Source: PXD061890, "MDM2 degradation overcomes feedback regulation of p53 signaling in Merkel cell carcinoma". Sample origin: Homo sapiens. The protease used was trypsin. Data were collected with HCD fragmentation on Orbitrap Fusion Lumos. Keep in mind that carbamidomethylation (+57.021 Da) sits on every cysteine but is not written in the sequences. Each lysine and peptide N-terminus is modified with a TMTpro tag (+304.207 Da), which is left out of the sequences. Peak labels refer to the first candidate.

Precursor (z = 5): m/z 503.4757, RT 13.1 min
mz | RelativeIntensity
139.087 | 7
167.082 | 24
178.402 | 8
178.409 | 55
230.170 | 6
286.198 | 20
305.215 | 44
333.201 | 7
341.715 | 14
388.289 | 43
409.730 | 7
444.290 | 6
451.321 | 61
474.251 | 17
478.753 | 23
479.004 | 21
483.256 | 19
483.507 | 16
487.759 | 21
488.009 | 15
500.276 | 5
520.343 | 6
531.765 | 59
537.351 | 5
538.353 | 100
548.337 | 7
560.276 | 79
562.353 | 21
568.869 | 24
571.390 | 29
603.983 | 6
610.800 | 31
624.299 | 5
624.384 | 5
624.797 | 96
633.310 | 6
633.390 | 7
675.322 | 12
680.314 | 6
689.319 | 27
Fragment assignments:
451.321  y1
538.353  y2
568.869  y5++
633.390  y6++
409.730  b4++
474.251  b5++
531.765  b6++
560.276  b7++
624.797  b8++
689.319  b9++
603.983  b10+++
520.343  y2-H2O
624.384  y6-H2O++
680.314  b9-H2O++
139.087  internal S[Dehydrated]P-CO
167.082  internal S[Dehydrated]P
562.353  internal EK
305.215  tag ion
Best candidate: RPMEEDGEEKS[Dehydrated]PSK
Certainty: 70%
Runners-up: RPMEEDGEEKSPS[Dehydrated]K [10%]
Species: Homo sapiens